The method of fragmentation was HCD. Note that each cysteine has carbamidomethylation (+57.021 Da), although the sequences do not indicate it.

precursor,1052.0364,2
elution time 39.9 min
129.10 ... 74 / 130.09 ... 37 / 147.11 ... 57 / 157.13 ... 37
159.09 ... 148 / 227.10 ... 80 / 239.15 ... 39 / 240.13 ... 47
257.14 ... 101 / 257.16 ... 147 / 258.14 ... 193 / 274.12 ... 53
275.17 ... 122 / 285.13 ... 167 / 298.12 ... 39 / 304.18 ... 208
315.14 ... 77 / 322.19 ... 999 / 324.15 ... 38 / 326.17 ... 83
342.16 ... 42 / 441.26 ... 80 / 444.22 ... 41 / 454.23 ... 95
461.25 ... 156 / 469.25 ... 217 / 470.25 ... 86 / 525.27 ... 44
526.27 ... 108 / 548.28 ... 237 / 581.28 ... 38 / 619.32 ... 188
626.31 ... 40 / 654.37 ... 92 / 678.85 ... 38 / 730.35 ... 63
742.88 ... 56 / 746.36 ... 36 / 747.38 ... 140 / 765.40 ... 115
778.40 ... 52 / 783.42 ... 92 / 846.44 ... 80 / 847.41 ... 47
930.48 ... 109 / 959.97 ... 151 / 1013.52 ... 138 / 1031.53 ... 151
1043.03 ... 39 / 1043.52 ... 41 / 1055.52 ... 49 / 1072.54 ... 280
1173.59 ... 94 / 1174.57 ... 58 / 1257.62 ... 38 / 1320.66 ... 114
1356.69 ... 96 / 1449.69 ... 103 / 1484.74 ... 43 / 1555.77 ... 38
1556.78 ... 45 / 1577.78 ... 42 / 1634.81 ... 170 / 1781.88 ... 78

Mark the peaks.
129.10: y1-H2O, 130.09: y1-NH3, 147.11: y1, 157.13: a2, 159.09: imm. W, 227.10: int PE, 257.14: int HF-CO, 257.16: y2-H2O, 258.14: y2-NH3, 274.12: int SW, 275.17: y2, 285.13: int HF, 304.18: b3-H2O, 315.14: int WQ, 322.19: b3, 326.17: int PEV, 342.16: int HFG, 441.26: a4, 444.22: y3-NH3, 454.23: int PEVQ, 461.25: y3, 469.25: b4, 470.25: int HFGK, 525.27: int PEVQA, 526.27: b5, 548.28: y4, 619.32: y5, 654.37: b6, 678.85: b12^2, 730.35: y6-NH3, 742.88: b13^2, 747.38: y6, 765.40: b7-H2O, 778.40: b14^2, 783.42: b7, 846.44: y7, 930.48: b8, 959.97: y16^2, 1013.52: b9-H2O, 1031.53: b9, 1043.03: p-H2O^2, 1043.52: p-NH3^2, 1055.52: y9-NH3, 1072.54: y9, 1173.59: y10, 1257.62: b11, 1320.66: y11, 1356.69: b12, 1449.69: y12, 1484.74: b13, 1555.77: b14, 1556.78: b14 iso1, 1634.81: y14, 1781.88: y15

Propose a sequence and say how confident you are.
AIHFGKEFTPEVQASWQK
Estimated probability: 99%

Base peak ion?
The ion observed at m/z 322.19 is b3. It represents the first 3 residues (AIH), charge 1+.